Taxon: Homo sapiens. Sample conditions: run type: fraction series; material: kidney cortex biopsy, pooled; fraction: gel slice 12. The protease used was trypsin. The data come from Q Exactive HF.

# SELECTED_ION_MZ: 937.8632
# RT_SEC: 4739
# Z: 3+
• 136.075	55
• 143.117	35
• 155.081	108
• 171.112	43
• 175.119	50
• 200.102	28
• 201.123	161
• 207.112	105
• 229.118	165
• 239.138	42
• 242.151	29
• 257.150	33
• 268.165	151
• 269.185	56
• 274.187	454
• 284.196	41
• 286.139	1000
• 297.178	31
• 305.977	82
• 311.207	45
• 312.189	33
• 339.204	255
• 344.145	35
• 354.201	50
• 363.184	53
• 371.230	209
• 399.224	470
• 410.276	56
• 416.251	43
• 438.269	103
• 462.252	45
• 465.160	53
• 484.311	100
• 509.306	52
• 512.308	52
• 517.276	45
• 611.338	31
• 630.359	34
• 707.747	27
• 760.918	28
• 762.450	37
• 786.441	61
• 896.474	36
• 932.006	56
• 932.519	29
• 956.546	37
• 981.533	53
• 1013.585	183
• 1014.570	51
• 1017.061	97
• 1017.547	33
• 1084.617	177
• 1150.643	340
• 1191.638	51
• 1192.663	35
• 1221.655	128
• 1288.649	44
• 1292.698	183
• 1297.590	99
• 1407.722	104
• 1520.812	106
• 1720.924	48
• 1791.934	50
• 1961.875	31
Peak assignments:
m/z 175.119: y1
m/z 274.187: y2
m/z 517.276: y5
m/z 630.359: y6
m/z 786.441: y8
m/z 956.546: y10
m/z 1013.585: y11
m/z 1084.617: y12
m/z 1221.655: y13
m/z 611.338: y13++
m/z 1292.698: y14
m/z 1407.722: y15
m/z 1520.812: y16
m/z 760.918: y16++
m/z 1720.924: y18
m/z 896.474: y19++
m/z 932.006: y20++
m/z 981.533: y21++
m/z 1017.061: y22++
m/z 1150.643: y25++
m/z 229.118: b2
m/z 286.139: b3
m/z 399.224: b4
m/z 512.308: b5
m/z 201.123: a2
m/z 371.230: a4
m/z 484.311: a5
m/z 143.117: internal LG-CO
m/z 155.081: internal PG
m/z 171.112: internal LG
m/z 242.151: internal GIA
m/z 268.165: internal LPG
m/z 284.196: internal LGL
m/z 339.204: internal PGIA
m/z 438.269: internal PGIAV
m/z 509.306: internal PGIAVA
Best match: DLGLLPGIAVAASLIDAHAGGLGVIGADVR [99%]
Modifications: none | Formula: C125H211N35O38 | Monoisotopic mass: 2810.5654 Da | Precursor mass error: +0.8 ppm | Intensity explained: 80% | Bonds covered: 21 of 29 | Taxon: Homo sapiens | Order not shown by the fragments: D1-L2, P6-I8, S13-L14, G21-L22, G23-V24, G26-D28